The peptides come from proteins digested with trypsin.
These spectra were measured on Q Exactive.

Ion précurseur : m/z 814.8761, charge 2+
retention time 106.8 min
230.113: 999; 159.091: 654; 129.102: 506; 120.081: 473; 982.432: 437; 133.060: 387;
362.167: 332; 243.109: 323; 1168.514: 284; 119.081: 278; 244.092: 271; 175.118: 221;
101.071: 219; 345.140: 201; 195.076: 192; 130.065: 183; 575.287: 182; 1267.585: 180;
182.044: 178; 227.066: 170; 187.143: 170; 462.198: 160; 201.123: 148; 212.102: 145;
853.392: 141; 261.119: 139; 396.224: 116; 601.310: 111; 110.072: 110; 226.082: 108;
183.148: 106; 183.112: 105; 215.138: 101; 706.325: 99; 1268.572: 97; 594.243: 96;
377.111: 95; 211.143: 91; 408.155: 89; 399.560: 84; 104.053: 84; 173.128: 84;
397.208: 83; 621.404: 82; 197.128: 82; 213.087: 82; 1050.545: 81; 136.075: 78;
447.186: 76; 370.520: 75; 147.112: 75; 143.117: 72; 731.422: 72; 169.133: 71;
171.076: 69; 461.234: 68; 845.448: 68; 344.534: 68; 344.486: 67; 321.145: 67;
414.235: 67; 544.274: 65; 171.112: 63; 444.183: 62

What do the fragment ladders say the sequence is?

Since the precursor at m/z 814.8761 has charge 2+, its neutral mass is 1627.738 Da.

y series, read from the C-terminus, beginning at water plus a proton (19.018):
y1 133.060: +114.042 = N
y2 261.119: +128.059 = Q
y3 362.167: +101.048 = T
y4 461.234: +99.067 = V
Between the last y ion and the whole peptide (MH+): 1167.51 = a gap of unknown composition

The b ions, taken from the N-terminus, build up from a proton (1.007):
b ion 462.198: +461.191 = a gap of unknown composition
b ion 575.287: +113.089 = L/I
b ion 706.325: +131.038 = M
b ion 853.392: +147.067 = F
b ion 982.432: +129.040 = E
b ion 1168.514: +186.082 = W
b ion 1267.585: +99.071 = V
Gap between the last b ion and the whole peptide (MH+, less water): 343.15 = a gap of unknown composition

Together the steps give <gap 461.191>LMFEWVTQN, with each open stretch written as its mass. Leu and Ile weigh the same, so both are written L.

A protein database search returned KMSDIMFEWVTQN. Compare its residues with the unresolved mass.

461.191: KMSD, 461.194 by calculation
Total: 1627.737 Da calculated, 1627.738 Da from the precursor.

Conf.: secure
Identified fragments: 133.06 (y_1), 261.12 (y_2), 362.17 (y_3), 461.23 (y_4), 462.20 (b_4), 575.29 (b_5), 706.33 (b_6), 853.39 (b_7), 982.43 (b_8), 1168.51 (b_9), 1267.59 (b_10), 243.11 (y_2-H2O), 244.09 (y_2-NH3), 345.14 (y_3-NH3), 408.16 (int(MFE)), 101.07 (imm. Q), 104.05 (imm. M), 120.08 (imm. F), 159.09 (imm. W)